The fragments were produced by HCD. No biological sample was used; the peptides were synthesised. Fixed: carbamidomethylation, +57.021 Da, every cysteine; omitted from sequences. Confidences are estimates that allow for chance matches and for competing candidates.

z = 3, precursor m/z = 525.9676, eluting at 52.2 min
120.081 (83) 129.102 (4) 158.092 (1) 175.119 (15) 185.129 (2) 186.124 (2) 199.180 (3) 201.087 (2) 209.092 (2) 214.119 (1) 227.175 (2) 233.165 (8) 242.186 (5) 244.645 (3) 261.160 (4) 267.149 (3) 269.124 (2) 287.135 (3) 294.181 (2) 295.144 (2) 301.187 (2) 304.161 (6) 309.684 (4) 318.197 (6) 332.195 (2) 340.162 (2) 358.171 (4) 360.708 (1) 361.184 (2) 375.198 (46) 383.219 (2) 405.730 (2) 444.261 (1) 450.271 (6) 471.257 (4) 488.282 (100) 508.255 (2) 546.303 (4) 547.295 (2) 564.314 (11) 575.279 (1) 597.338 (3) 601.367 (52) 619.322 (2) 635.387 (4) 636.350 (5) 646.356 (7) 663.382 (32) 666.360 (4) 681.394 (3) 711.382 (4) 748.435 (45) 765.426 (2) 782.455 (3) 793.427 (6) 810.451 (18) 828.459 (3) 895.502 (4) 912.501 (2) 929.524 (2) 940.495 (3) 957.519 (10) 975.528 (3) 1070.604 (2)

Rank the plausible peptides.
EPLKNVFFILAER
Match probability: 0.99

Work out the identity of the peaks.
y1: 175.12
y2: 304.16
y3: 375.20
y4: 488.28
y4 2+: 244.65
y5: 601.37
y5 2+: 301.19
y6: 748.44
y7: 895.50
b6: 681.39
b7: 828.46
b8: 975.53
y1-NH3: 158.09
y2-NH3: 287.14
y3-NH3: 358.17
y4-NH3: 471.26
y9-NH3 2+: 546.30
b2-H2O: 209.09
b4-H2O: 450.27
b5-H2O: 564.31
b6-H2O: 663.38
b6-H2O 2+: 332.20
b7-H2O: 810.45
b7-H2O 2+: 405.73
b8-H2O: 957.52
b9-H2O: 1070.60
internal LA: 185.13
internal NV-CO: 186.12
internal IL-CO: 199.18
internal AE: 201.09
internal NV: 214.12
internal IL: 227.18
internal FI-CO: 233.17
internal LK: 242.19
internal FI: 261.16
internal FF-CO: 267.15
internal FF: 295.14
internal NVF: 361.18
internal NVFF: 508.26
Imm-F: 120.08